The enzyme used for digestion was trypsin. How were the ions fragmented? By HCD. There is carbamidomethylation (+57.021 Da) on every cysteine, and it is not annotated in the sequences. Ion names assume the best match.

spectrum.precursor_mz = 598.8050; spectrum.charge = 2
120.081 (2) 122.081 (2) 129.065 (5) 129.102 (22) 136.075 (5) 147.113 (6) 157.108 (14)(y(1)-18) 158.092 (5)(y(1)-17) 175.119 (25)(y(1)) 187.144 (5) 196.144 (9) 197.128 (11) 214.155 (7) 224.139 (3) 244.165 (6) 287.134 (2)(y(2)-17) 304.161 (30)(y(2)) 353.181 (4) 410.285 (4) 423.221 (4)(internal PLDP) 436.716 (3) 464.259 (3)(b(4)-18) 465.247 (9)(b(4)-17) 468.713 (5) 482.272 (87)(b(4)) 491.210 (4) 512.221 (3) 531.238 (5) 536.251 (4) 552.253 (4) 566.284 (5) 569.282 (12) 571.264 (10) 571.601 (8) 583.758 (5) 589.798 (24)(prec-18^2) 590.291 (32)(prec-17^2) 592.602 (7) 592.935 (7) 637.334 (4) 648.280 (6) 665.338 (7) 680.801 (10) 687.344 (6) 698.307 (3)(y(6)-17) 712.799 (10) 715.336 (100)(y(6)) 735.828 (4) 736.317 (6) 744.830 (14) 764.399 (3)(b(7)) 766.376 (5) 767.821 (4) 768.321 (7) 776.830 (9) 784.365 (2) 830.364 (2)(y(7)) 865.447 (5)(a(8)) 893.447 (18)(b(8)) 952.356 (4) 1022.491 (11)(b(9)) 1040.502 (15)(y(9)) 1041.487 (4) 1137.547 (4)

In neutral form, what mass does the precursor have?
Applying (m/z − 1.00728) × 2 yields 1195.595 Da.

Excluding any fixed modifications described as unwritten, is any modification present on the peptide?
No reportable modification.

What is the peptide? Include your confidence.
RPLDPANEER 99%

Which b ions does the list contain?
b4, b7, b8 and b9.

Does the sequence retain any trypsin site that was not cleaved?
Missed cleavages: none.

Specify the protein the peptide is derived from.
Protocadherin fat-like protein (L7VWL0), residues 628 to 637 (shared; other genes: 1).

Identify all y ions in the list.
y1, y2, y6, y7 and y9.